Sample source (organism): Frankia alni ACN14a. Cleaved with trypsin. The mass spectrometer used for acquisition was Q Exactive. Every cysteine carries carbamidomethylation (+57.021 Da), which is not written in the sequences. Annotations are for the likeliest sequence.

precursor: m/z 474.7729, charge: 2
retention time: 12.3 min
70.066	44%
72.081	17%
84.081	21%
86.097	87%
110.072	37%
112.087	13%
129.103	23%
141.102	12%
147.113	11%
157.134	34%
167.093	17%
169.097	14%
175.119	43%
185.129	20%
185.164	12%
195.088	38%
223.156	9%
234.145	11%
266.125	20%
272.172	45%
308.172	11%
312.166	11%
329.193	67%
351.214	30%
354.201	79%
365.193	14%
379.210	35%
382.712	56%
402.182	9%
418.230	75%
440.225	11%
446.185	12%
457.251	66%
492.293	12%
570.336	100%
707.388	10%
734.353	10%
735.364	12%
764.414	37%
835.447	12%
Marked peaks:
570.336	y5
86.097	imm. L/I
354.201	y6++
418.230	y8++
329.193	y3
457.251	y4
382.712	y7++
70.066	imm. P
175.119	y1
195.088	int(GH)
764.414	y7
110.072	imm. H
379.210	b4
157.134	a2
351.214	a4
185.129	b2
266.125	int(AGH)
167.093	int(GH-CO)
112.087	imm. R-NH3
835.447	y8
492.293	b5
312.166	y3-NH3
440.225	y4-NH3
308.172	int(GHL)
707.388	y6
Likeliest peptide: IAGHLQPGR (prob. 99%)
Modifications: none
Mass error: +1.2 ppm
Backbone bonds with an ion: 7 of 8
From protein: DUF1269 domain-containing protein (FRAAL0953, Q0RS46)
Protein positions: 108-116
Taxon: Frankia alni
Residues the ladder does not order: P7-G8